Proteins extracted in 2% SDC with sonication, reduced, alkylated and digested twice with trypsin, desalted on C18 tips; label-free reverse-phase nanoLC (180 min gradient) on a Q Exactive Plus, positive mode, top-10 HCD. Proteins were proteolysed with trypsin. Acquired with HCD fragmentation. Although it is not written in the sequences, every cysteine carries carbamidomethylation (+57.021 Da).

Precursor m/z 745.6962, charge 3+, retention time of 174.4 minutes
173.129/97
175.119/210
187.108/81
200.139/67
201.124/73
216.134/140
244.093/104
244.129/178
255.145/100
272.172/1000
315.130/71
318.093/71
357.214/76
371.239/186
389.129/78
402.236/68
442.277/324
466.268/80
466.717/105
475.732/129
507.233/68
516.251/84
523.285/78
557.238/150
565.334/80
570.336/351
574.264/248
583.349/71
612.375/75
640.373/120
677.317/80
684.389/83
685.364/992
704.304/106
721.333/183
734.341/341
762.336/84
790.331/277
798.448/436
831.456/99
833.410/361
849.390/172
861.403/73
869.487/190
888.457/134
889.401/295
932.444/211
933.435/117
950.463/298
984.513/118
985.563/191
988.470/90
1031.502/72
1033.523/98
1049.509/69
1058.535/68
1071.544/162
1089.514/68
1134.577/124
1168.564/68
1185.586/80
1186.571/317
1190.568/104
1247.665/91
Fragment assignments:
272.172,y2
685.364,y6
798.448,y7
570.336,y5
442.277,y4
1186.571,y11
574.264,b6
175.119,y1
869.487,y8
371.239,y3
721.333,b7
849.390,b8
1071.544,y10
557.238,b6-NH3
984.513,y9
704.304,b7-NH3
244.093,int. N[+0.9840]Q
255.145,y2-NH3
173.129,int. TV-CO
389.129,int. DSDA
201.124,int. TV
1031.502,b10-H2O
315.130,int. N[+0.9840]QA
318.093,int. DSD
1049.509,b10
1168.564,y11-H2O
Proposed peptides:
  AAGM[+15.9949]NLFQTVDSDALN[+0.9840]QAVPR, probability 99%
Formula: C94H151N27O34S; Calculated monoisotopic mass: 2234.0637 Da; Error: +1.4 ppm; Backbone bonds with an ion: 14 of 20; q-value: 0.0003